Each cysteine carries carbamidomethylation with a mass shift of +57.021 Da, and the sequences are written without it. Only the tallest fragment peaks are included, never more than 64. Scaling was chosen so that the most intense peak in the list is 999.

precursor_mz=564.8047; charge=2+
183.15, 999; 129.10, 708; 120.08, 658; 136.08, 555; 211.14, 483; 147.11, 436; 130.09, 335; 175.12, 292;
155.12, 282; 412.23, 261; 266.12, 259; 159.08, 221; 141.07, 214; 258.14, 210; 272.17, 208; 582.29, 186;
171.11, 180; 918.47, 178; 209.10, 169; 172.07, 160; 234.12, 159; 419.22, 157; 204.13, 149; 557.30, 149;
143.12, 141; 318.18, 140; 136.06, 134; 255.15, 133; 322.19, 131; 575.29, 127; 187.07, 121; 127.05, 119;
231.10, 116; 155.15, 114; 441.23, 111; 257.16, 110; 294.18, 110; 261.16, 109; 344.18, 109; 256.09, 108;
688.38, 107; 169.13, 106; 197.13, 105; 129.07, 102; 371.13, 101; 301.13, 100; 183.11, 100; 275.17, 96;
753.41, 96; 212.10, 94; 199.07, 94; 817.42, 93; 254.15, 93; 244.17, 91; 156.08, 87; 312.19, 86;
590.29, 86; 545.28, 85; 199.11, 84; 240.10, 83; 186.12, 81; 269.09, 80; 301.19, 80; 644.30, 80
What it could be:
1) (+26)-LATELYHQK (prob. 0.85)
2) other (prob. 0.15)
Modifications: an acetaldehyde adduct on the N-terminus
Calculated monoisotopic mass: 1127.5975 Da
Share of listed intensity explained: 44%
Taxon: Homo sapiens
Order taken from the database: L1-A2
Peak identities: y1 (147.11); y2 (275.17); y3 (412.23); y4 (575.29); y5 (688.38); y6 (817.42); y7 (918.47); b2 (211.14); b3 (312.19); b4 (441.23); y1-H2O (129.10); y1-NH3 (130.09); y2-H2O (257.16); y2-NH3 (258.14); b3-H2O (294.18); a2 (183.15); internal TEL (344.18); imm(Y) (136.08)

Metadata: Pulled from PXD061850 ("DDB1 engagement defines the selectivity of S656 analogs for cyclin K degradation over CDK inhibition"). The biological material was derived from Homo sapiens. Recorded for this sample: strain: OCI-AML5; material: cells. Proteolysis: trypsin. The measurements used Q Exactive HF as the mass spectrometer and HCD for fragmentation.